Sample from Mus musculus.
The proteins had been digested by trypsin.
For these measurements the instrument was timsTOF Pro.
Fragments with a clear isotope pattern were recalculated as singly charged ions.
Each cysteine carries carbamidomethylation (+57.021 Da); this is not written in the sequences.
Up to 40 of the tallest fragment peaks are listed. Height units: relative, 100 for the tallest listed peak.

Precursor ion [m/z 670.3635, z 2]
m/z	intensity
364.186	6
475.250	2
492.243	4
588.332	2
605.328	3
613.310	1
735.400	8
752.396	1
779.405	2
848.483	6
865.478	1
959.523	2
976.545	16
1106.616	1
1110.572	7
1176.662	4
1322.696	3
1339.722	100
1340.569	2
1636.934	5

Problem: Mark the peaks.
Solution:
ion	m/z
y5	475.250
y6	588.332
y7	735.400
y8	848.483
y9	976.545
y10	1176.662
b2	364.186
b3	492.243
b4	605.328
b5	752.396
b6	865.478
y9-NH3	959.523
precursor	1339.722

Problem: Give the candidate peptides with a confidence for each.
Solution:
1. YK(lac)QIFLGGVDK 90%

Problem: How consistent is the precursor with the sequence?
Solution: theoretical_mz=670.3665; error=-4.4 ppm.

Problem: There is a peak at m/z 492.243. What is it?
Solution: That's b3 at m/z 492.243, in other words the first 3 residues (YKQ), charge 1+.

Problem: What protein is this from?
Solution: ADP/ATP translocase 2 (Slc25a5, P51881), residues 95 to 105.

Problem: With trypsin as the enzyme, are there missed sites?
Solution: The peptide contains none.